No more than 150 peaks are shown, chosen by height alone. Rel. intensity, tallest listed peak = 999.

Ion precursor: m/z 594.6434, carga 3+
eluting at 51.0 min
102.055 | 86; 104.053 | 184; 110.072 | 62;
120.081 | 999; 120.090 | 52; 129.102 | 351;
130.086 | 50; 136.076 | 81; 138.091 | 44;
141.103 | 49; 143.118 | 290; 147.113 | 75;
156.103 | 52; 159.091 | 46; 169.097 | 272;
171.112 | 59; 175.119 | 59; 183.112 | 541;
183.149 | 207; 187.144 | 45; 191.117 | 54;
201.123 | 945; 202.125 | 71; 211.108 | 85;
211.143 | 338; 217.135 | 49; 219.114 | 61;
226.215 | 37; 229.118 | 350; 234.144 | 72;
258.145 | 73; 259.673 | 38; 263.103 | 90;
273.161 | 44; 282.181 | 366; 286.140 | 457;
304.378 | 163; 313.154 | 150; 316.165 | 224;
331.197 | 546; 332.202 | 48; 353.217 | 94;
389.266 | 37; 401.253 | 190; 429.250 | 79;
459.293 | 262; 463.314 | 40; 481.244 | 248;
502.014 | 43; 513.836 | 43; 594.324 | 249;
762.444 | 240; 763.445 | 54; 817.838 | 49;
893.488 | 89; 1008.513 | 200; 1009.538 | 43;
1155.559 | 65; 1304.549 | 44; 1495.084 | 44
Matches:
* EVLDGIFDMGFVKPSK 99%
Chemical formula: C82H128N18O24S
Calculated monoisotopic mass: 1780.9070 Da
Mass error: +0.8 ppm
Explained intensity: 57%
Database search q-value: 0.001
Protein: RNA helicase (PCOR1329_LOCUS69479, A0ABN9WPY2)
Residues: 137-152
Measured neutral mass: 1780.908 Da
Order not fixed by the main ion series: E1-V2, L3-F7, F11-V12
Fragment annotation:
mz,ion
120.081,F immonium
201.123,a2
331.197,y3
286.140,internal LDG
129.102,y1-H2O
229.118,b2
143.118,internal GI-CO
459.293,y4
762.444,y7
1008.513,y9
104.053,M immonium
353.217,y6^2
263.103,internal FD
893.488,y8
102.055,a1
211.108,b2-H2O
147.113,y1
234.144,y2
202.125,a2 isotope
171.112,internal GI
763.445,y7 isotope
130.086,y1-NH3
332.202,y3 isotope

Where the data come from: The sample was taken from Prorocentrum donghaiense. Recorded for this sample: material: cells (field phytoplankton); setting: coastal sea, dinoflagellate bloom area; extract: tryptic peptides, high-pH reversed-phase fraction. The digest was prepared with trypsin. How were the spectra acquired? On Q Exactive HF, using HCD.